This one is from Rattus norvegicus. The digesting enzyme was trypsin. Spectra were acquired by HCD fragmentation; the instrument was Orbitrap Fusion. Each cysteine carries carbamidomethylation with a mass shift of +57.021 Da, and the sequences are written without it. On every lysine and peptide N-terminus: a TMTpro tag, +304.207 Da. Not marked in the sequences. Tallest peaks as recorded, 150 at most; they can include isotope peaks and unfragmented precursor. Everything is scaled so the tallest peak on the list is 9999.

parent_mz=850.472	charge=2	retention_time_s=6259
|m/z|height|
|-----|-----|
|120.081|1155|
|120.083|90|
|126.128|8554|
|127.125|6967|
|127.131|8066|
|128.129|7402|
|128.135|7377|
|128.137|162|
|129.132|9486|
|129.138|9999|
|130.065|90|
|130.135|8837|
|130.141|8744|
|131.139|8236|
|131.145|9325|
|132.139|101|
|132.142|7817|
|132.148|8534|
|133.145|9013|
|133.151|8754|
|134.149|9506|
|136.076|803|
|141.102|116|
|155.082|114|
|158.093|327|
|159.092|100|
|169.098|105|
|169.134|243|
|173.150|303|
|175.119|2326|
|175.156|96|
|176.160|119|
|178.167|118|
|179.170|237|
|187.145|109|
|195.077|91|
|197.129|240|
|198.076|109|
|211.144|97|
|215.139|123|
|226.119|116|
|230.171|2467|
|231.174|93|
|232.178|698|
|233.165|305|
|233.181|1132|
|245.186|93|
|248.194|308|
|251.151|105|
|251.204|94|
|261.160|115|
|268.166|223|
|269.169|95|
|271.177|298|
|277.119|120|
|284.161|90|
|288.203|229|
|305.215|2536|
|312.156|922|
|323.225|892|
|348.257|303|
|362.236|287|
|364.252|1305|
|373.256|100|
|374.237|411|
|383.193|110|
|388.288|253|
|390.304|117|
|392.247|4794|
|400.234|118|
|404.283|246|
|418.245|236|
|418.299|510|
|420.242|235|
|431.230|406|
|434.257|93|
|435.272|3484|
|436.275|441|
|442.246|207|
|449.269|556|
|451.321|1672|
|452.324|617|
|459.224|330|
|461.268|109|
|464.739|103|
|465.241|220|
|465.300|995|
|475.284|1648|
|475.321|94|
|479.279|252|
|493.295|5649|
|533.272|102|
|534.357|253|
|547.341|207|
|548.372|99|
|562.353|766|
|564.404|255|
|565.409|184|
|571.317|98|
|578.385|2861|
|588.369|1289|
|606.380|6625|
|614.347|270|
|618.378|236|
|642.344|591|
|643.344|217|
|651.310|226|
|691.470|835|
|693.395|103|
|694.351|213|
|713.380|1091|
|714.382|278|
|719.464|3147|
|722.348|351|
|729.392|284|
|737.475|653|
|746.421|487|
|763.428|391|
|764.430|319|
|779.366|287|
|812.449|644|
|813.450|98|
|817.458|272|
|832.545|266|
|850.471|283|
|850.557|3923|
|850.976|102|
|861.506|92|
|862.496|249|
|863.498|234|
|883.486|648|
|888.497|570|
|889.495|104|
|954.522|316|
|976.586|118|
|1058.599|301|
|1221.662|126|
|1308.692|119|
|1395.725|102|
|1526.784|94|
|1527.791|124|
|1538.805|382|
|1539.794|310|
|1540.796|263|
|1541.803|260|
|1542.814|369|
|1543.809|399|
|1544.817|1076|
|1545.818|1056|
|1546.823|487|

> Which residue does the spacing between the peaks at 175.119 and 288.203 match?
Gap of 113.084 observed, consistent with residue mass 113.084 for leucine or isoleucine (L/I).

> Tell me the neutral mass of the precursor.
1698.929 Da, from (m/z − 1.00728) × 2.

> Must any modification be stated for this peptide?
No, nothing to report.

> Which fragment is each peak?
- 175.119: y1
- 288.203: y2
- 435.272: y3
- 746.421: y6
- 817.458: y7
- 888.497: y8
- 1058.599: y10
- 1221.662: y11
- 1308.692: y12
- 392.247: b1
- 479.279: b2
- 642.344: b3
- 713.380: b4
- 812.449: b5
- 883.486: b6
- 954.522: b7
- 158.093: y1-NH3
- 271.177: y2-NH3
- 418.245: y3-NH3
- 533.272: y4-NH3
- 729.392: y6-NH3
- 461.268: b2-H2O
- 364.252: a1
- 614.347: a3
- 850.471: p++
- 268.166: internal APV
- 312.156: internal PVD
- 383.193: internal APVD
- 459.224: internal PVDF
- 120.081: Imm-F
- 136.076: Imm-Y
- 305.215: intact tag
- 126.128: reporter
- 127.125: reporter
- 127.131: reporter
- 128.129: reporter
- 128.135: reporter
- 128.137: reporter
- 129.132: reporter
- 129.138: reporter
- 130.135: reporter
- 130.141: reporter
- 131.139: reporter
- 131.145: reporter
- 132.139: reporter
- 132.142: reporter
- 132.148: reporter
- 133.145: reporter
- 133.151: reporter
- 134.149: reporter
- 269.169: internal APV isotope
- 436.275: y3 isotope
- 643.344: b3 isotope
- 714.382: b4 isotope
- 813.450: b5 isotope
- 850.976: p++ isotope
- 889.495: y8 isotope

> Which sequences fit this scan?
1) SSYAVAAPVDFLR, probability 99%

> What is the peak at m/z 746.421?
m/z 746.421 is identified as y6, representing the last 6 residues (PVDFLR), charge 1+.